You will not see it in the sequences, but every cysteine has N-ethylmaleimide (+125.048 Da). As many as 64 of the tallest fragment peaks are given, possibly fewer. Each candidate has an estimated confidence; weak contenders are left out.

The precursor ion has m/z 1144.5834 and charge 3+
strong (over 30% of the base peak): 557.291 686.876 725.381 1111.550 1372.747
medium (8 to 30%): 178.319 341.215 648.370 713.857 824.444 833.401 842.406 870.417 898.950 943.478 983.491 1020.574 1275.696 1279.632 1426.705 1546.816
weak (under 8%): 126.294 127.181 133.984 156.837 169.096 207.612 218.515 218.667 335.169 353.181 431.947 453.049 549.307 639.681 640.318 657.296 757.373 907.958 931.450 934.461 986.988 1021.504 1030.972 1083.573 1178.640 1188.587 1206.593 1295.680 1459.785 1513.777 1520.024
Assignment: RAEQQEQLQPAFSTSLASSPPSAPVVPAPPESK (0.99)
Modified residues: none; Precursor error: -2.5 ppm; Intensity explained: 81%; Bonds covered: 15 of 32
Ions assigned:
686.876	y14²⁺
1372.747	y14
1111.550	b9
725.381	y7
557.291	y5
1020.574	y10
983.491	b8
1275.696	y13
824.444	y8
943.478	b17²⁺
1426.705	b12
842.406	b15-H2O²⁺
898.950	b16-H2O²⁺
713.857	b12²⁺
1279.632	b11
1546.816	y16
907.958	b16²⁺
353.181	internal PPSA
1206.593	b23²⁺
1459.785	y15
757.373	b13²⁺
640.318	b11²⁺
1178.640	y12
1021.504	b19-H2O²⁺
986.988	b18²⁺
934.461	b17-H2O²⁺
549.307	internal PPSAPV
169.096	internal PA

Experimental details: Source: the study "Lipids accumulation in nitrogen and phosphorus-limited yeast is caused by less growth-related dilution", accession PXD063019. Organisms in this study: Yarrowia lipolytica and Rhodotorula toruloides. The proteins had been digested by trypsin. Peptide fragmentation: HCD.